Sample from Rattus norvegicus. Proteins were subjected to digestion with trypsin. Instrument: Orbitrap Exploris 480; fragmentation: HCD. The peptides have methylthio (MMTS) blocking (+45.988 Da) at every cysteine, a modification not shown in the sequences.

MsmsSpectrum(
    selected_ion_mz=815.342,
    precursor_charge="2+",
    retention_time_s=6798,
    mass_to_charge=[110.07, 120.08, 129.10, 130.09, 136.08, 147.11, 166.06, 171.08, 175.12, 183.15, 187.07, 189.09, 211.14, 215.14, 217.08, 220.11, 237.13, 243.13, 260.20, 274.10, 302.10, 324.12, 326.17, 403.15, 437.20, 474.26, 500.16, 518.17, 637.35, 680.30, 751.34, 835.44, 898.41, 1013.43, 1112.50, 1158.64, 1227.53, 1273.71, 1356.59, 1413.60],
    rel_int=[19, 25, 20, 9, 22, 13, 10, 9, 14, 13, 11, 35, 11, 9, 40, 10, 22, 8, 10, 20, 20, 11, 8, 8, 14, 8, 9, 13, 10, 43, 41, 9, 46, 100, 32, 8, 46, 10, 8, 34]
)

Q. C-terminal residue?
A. The residue is arginine (R).

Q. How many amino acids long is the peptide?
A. Residue count: 14.

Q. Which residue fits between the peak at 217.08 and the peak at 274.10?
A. It works out to 57.02, which fits glycine (G) (residue mass 57.02).

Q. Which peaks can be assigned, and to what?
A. 175.12 (y1); 324.12 (y2); 437.20 (y3); 680.30 (y5); 751.34 (y6); 898.41 (y7); 1013.43 (y8); 1112.50 (y9); 1227.53 (y10); 1413.60 (y12); 217.08 (b2); 274.10 (b3); 403.15 (b4); 518.17 (b5); 500.16 (b5-H2O); 189.09 (a2); 187.07 (internal EG); 302.10 (internal GED); 120.08 (imm(F))

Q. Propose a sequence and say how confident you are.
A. SEGEDVDFAGWLCR - 99%